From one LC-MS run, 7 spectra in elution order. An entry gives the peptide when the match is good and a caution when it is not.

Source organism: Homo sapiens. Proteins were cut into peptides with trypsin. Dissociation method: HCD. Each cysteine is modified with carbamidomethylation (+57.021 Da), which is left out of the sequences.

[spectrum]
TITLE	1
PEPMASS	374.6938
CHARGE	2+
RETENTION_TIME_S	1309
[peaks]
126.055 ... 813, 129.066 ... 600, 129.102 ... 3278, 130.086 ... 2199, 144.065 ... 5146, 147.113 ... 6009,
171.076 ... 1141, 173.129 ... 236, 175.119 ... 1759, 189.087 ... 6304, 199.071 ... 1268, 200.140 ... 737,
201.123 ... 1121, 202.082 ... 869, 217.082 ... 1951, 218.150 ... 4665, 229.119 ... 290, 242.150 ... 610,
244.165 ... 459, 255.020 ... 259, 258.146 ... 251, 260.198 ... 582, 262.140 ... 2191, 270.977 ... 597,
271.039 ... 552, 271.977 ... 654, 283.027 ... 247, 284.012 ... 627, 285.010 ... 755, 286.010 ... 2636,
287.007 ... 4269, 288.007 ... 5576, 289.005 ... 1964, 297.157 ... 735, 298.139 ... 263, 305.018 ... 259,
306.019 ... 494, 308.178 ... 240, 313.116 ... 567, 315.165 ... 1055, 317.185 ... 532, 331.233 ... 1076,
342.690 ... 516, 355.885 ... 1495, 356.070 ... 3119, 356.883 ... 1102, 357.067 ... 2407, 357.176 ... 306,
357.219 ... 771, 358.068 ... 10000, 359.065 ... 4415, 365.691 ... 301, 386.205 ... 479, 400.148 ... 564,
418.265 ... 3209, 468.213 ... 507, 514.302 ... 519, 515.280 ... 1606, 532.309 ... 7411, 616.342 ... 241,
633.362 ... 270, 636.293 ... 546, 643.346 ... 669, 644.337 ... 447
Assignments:
532.309	y5+
189.087	a2+
147.113	y1+
218.150	y2+
129.102	y1-H2O+
418.265	y4+
130.086	y1-NH3+
217.082	b2+
515.280	y5-NH3+
199.071	b2-H2O+
201.123	y2-NH3+
331.233	y3+
315.165	int. NSI
200.140	y2-H2O+
297.157	int. NSI-H2O
313.116	b3-H2O+
400.148	b4-H2O+
317.185	y6++
514.302	y5-H2O+
386.205	int. NSIA
365.691	precursor-H2O++
633.362	y6+
258.146	y5-NH3++
308.178	y6-H2O++
Proposed peptide: DTNSIAK, 0.99

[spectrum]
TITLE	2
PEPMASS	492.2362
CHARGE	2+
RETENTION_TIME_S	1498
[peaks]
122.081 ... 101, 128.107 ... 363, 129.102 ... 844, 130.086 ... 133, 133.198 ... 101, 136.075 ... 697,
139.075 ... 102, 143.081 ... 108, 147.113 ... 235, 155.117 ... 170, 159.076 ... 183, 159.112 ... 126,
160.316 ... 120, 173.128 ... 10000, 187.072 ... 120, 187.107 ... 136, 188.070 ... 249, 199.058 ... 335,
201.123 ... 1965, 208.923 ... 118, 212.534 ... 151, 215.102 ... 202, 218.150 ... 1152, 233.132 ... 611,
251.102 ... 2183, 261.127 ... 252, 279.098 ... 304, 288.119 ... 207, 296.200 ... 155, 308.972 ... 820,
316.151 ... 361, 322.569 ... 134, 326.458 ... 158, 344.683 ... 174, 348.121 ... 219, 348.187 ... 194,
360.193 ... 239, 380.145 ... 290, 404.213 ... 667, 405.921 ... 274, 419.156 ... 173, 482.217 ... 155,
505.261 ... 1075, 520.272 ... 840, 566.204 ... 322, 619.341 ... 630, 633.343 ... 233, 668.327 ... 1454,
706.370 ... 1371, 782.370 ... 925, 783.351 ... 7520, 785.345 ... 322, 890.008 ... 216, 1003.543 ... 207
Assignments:
173.128	a2+
783.351	y7+
251.102	int. DY-CO
201.123	b2+
668.327	y6+
218.150	y2+
505.261	y5+
129.102	y1-H2O+
136.075	Imm-Y
404.213	y4+
316.151	b3+
279.098	int. DY
380.145	int. DYT
147.113	y1+
288.119	int. TGQ(+0.98)
215.102	int. VD
159.076	int. TG
187.107	int. VD-CO
130.086	y1-NH3+
187.072	int. GQ(+0.98)
Proposed peptide: TVDYTGQ(+0.98)AK, 0.99

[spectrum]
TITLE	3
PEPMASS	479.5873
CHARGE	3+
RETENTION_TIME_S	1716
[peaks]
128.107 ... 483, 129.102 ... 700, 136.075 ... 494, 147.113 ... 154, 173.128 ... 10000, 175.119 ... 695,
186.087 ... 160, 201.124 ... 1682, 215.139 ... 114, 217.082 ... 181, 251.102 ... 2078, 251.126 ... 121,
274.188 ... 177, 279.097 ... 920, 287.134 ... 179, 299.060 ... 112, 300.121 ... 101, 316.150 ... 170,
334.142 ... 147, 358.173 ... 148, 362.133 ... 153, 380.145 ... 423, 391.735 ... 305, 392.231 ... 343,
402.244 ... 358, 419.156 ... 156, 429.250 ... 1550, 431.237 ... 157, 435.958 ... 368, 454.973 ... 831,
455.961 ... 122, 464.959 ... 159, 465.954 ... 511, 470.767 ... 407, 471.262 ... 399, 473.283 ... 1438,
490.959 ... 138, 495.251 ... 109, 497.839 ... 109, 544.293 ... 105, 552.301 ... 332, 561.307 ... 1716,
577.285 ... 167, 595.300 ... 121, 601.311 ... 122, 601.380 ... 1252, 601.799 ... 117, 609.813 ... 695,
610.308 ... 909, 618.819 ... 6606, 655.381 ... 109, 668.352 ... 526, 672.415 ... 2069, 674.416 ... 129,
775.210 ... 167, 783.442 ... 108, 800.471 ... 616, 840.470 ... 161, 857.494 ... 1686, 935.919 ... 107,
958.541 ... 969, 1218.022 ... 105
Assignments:
173.128	a2+
618.819	y11++
251.102	int. DY-CO
672.415	y6+
561.307	y10++
857.494	y8+
201.124	b2+
429.250	y8++
473.283	y4+
601.380	y5+
958.541	y9+
279.097	int. DY
610.308	y11-NH3++
175.119	y1+
609.813	y11-H2O++
800.471	y7+
668.352	y12++
136.075	Imm-Y
380.145	int. DYT
470.767	y9-H2O++
471.262	y9-NH3++
402.244	y3+
392.231	y7-NH3++
552.301	y10-H2O++
287.134	int. TGQ
274.188	y2+
316.150	b3+
840.470	y8-NH3+
186.087	int. GQ
362.133	int. DYT-H2O
358.173	int. TGQA
655.381	y6-NH3+
783.442	y7-NH3+
Proposed peptide: TVDYTGQAKAQVR, 0.99

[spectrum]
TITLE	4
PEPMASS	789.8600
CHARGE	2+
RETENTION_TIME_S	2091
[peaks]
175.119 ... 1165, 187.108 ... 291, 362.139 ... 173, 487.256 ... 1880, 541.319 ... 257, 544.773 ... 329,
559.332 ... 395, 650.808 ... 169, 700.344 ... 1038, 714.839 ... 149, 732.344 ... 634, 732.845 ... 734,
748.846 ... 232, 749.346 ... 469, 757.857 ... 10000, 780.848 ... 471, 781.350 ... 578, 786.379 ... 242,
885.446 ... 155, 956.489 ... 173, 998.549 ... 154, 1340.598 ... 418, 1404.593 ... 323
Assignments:
757.857	precursor-CH4SO++
487.256	y8++
175.119	y1+
700.344	y12-CH4SO++
732.845	y12++ M+1
732.344	y12++
781.350	precursor-NH3++
780.848	precursor-H2O++
1340.598	b12-CH4SO+
559.332	y4+
544.773	y9++
1404.593	b12+
187.108	a2+
541.319	y4-H2O+
786.379	y6-NH3+
362.139	b3+
885.446	y7-NH3+
Proposed peptide: DVM(+15.99)EDAVEDRLDR, 0.90

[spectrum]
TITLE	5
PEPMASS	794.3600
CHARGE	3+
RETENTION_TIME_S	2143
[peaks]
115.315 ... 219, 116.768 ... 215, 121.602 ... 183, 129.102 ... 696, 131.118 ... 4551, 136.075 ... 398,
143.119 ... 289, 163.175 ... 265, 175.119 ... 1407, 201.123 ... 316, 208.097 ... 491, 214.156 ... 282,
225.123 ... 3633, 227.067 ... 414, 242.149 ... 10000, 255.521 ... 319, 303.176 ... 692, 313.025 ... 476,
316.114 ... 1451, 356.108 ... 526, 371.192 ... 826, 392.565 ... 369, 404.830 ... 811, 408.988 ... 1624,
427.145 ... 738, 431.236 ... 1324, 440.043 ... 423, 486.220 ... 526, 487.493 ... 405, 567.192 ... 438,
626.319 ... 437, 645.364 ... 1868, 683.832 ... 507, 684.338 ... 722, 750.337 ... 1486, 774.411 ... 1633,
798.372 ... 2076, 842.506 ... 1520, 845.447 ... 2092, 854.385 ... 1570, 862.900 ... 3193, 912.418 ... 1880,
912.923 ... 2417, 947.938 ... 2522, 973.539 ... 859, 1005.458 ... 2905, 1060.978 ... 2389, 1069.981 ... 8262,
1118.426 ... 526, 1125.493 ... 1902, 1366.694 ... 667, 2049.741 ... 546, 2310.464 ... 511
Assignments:
242.149	b2+
1069.981	y18++
225.123	b2-NH3+
862.900	y14++
1005.458	y17++
947.938	y16++
912.923	y15++ M+1
1060.978	y18-H2O++
845.447	y7+
798.372	y13++
1125.493	y19-NH3++
912.418	y15++
645.364	y5+
774.411	y6+
854.385	y14-NH3++
316.114	int. EDA
175.119	y1+
431.236	y3+
973.539	y8+
371.192	b3+
684.338	y11++ M+1
303.176	y2+
486.220	b4+
683.832	y11++
626.319	y10++
136.075	Imm-Y
214.156	a2+
Proposed peptide: LQEDAVENDDYDKAETLQQR with an M+1 precursor, 0.90

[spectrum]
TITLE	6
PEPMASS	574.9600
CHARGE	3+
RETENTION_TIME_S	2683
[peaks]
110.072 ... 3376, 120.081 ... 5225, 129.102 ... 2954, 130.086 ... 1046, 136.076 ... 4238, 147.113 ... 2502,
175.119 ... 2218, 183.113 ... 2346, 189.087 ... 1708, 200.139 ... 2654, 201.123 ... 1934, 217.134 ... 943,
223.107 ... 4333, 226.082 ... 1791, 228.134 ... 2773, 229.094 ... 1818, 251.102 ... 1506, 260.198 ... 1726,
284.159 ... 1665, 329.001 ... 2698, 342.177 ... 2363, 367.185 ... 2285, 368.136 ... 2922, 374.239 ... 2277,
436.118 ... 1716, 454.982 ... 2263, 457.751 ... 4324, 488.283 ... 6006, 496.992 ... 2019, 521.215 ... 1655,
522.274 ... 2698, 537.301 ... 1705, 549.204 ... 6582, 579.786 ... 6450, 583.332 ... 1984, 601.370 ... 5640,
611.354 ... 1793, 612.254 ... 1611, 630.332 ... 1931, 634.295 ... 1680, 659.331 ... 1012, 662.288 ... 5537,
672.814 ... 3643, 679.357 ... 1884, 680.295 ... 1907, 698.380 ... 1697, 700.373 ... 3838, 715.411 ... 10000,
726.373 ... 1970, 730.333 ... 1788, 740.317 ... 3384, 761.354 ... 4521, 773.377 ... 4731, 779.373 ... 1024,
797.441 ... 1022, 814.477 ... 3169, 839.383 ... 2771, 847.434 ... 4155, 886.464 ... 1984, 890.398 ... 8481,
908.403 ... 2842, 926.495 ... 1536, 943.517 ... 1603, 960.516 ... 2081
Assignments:
715.411	y6+
890.398	b8-H2O+
549.204	b5-H2O+
488.283	y4+
601.370	y5+
662.288	b6-H2O+
761.354	b7-H2O+
110.072	Imm-H
814.477	y7+
129.102	y1-H2O+
908.403	b8+
147.113	y1+
342.177	int. NLN
374.239	y3+
680.295	b6+
226.082	b2-H2O+
260.198	y2+
698.380	y6-NH3+
943.517	y8+
926.495	y8-NH3+
130.086	y1-NH3+
779.373	b7+
797.441	y7-NH3+
Proposed peptide: ENDAHLVEVNLNNIK with an M+1 precursor, 0.90

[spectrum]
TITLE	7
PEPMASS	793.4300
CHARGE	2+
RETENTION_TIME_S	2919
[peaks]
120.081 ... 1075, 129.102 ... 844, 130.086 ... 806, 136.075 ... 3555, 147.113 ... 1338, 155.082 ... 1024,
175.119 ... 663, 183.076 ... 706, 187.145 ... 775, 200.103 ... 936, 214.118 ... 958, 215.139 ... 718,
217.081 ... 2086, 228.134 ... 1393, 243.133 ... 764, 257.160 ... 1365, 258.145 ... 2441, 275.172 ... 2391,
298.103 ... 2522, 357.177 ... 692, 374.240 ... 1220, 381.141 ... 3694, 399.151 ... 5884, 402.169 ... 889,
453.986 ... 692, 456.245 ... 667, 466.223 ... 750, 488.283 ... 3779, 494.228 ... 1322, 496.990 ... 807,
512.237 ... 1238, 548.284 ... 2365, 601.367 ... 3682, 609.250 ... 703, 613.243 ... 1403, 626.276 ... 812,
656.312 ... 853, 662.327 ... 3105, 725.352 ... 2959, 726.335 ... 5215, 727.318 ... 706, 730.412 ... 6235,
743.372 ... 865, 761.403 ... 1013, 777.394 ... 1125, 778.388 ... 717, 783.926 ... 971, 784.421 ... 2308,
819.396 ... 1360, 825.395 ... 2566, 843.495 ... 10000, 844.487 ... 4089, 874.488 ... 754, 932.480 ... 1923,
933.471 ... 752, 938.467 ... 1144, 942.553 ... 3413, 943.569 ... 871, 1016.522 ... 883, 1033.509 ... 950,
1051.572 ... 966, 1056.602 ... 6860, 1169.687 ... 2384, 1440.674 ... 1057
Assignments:
843.495	y7+
1056.602	y9+
730.412	y6+
399.151	b4-NH3+
488.283	y4+
601.367	y5+
942.553	y8+
725.352	b7-NH3+
298.103	b3-NH3+
258.145	y2-NH3+
275.172	y2+
1169.687	y10+
784.421	precursor-NH3++
217.081	int. DT
228.134	int. LN
257.160	y2-H2O+
147.113	y1+
512.237	b5-NH3+
374.240	y3+
783.926	precursor-H2O++
214.118	int. NV
200.103	b2+
129.102	y1-H2O+
626.276	b6-NH3+
130.086	y1-NH3+
187.145	int. TL-CO
243.133	int. IE
215.139	int. TL
183.076	b2-NH3+
357.177	int. ELN
456.245	int. NVIE
Proposed peptide: QADTLNVIELNVQK with an M+1 precursor, 0.60; or Q(+0.98)ADTLNVIELNVQK, 0.30
Either deamidation, or the instrument picked a heavier isotope.